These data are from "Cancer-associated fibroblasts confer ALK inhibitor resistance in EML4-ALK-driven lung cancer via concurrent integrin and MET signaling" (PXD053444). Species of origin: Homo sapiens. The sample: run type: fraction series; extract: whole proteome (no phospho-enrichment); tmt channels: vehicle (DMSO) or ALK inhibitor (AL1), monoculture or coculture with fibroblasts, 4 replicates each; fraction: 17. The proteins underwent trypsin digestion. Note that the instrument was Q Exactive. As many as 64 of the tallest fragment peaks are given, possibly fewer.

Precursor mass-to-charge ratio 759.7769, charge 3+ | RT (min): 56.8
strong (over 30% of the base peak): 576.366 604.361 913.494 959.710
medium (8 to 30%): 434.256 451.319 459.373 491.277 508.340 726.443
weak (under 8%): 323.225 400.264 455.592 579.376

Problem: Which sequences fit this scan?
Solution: (tmtpro)-EGIPPDQQRLIFAGK(tmtpro) (prob. 99%)

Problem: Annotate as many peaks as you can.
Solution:
451.319 → y_1
508.340 → y_2
579.376 → y_3
726.443 → y_4
434.256 → b_1
491.277 → b_2
604.361 → b_3
913.494 → b_6
576.366 → a_3

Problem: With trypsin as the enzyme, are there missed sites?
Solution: The number of missed sites is 1: after R9.

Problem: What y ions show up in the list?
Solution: y1, y2, y3 and y4.

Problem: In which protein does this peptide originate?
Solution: Ubiquitin-ribosomal protein eL40 fusion protein (UBA52, P62987), residues 34 to 48 (shared; other genes: 3).

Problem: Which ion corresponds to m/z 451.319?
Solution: The peak at m/z 451.319 comes from y_1, that is, the last residue (K), charge 1+.